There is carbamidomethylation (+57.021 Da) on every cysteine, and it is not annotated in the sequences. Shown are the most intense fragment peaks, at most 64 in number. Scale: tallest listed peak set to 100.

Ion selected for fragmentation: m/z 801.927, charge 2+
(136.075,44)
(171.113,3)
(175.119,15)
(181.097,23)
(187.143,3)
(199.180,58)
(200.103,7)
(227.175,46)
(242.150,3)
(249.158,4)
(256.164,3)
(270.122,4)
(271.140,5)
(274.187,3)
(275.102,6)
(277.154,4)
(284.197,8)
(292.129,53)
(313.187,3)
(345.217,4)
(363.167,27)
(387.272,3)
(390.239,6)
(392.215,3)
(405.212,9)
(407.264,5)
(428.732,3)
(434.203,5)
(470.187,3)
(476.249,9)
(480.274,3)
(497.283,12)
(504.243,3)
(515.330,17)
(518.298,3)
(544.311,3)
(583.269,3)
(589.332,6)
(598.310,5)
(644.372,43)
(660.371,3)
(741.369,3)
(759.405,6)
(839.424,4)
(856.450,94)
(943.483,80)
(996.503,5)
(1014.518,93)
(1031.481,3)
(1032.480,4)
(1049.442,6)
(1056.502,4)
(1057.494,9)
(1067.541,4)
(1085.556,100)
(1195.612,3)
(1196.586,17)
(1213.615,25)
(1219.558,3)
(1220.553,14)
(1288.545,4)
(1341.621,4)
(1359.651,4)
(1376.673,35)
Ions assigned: 136.075 is imm. Y | 175.119 is y1 | 199.180 is a2 | 200.103 is internal QA | 227.175 is b2 | 242.150 is internal GAL | 249.158 is internal IY-CO | 271.140 is internal QAA | 274.187 is y2 | 277.154 is internal IY | 284.197 is internal ALV | 292.129 is internal YQ | 363.167 is internal YQA | 387.272 is y3 | 390.239 is b3 | 405.212 is internal IYQ | 428.732 is y8^2+ | 434.203 is internal YQAA | 470.187 is internal PDEGA | 476.249 is internal IYQA | 515.330 is y5 | 518.298 is b4 | 583.269 is internal PDEGAL | 589.332 is b5 | 598.310 is y12-H2O^2+ | 644.372 is y6 | 660.371 is b6 | 759.405 is y7 | 839.424 is y8-NH3 | 856.450 is y8 | 943.483 is y9 | 996.503 is y10-H2O | 1014.518 is y10 | 1067.541 is y11-H2O | 1085.556 is y11 | 1195.612 is y12-H2O | 1196.586 is y12-NH3 | 1213.615 is y12 | 1359.651 is y13-NH3 | 1376.673 is y13
Likeliest peptide: IIYQAASPDEGALVR
Confidence: 99%
Mods: none
Elemental formula: C71H115N19O23
Calculated mass: 1601.8413 Da
Matched intensity: 87%
Bond coverage: 12 of 14
Protein: Phospholipid-transporting ATPase IA (ATP8A1, Q9Y2Q0)
Protein positions: 499-513
Neutral mass: 1601.839 Da
Residues whose order the peaks leave open: G11-A12

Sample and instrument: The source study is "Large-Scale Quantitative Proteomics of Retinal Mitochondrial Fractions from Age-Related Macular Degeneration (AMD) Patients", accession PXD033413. Taxonomy: Homo sapiens. Digested with trypsin. The experiment used Orbitrap Fusion Lumos as its mass spectrometer.